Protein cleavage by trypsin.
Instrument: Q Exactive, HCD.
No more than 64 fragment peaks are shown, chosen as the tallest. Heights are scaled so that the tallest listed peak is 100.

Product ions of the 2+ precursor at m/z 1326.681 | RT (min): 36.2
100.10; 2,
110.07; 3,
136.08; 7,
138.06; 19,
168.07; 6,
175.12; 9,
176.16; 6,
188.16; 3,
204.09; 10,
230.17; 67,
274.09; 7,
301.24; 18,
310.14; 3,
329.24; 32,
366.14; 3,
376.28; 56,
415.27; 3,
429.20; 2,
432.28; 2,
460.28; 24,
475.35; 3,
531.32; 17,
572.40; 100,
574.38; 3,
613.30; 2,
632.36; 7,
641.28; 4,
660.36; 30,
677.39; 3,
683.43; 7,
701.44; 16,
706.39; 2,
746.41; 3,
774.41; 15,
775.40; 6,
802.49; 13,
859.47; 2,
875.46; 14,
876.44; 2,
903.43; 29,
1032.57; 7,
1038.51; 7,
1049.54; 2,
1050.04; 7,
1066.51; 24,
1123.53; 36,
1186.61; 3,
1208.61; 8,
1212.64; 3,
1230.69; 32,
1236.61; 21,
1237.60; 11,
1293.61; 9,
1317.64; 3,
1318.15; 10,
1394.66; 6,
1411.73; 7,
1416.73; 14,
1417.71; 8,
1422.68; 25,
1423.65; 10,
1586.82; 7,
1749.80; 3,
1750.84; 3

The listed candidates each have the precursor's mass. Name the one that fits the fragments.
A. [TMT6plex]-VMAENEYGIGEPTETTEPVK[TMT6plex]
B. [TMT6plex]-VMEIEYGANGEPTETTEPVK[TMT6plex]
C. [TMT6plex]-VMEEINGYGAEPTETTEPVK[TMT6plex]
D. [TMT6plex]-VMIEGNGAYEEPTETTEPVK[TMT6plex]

It's A: [TMT6plex]-VMAENEYGIGEPTETTEPVK[TMT6plex]. Matching b and y ions: 19 for A, 14 for B, 12 for C and 12 for D.

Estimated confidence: very high, 99%
Peaks accounted for: imm Y 136.08, tag ion 230.17, a1 301.24, b1 329.24, y1 376.28, internal PTET 429.20, a2 432.28, b2 460.28, y2 475.35, b3 531.32, y3 572.40, a4 632.36, b4 660.36, y4-H2O 683.43, y4 701.44, a5 746.41, b5 774.41, y5 802.49, y14^2 875.46, y7 1032.57, b7 1066.51, b8 1123.53, y9 1230.69, b9 1236.61, precursor-NH3^2 1318.15, y11 1416.73, b11 1422.68, b14 1749.80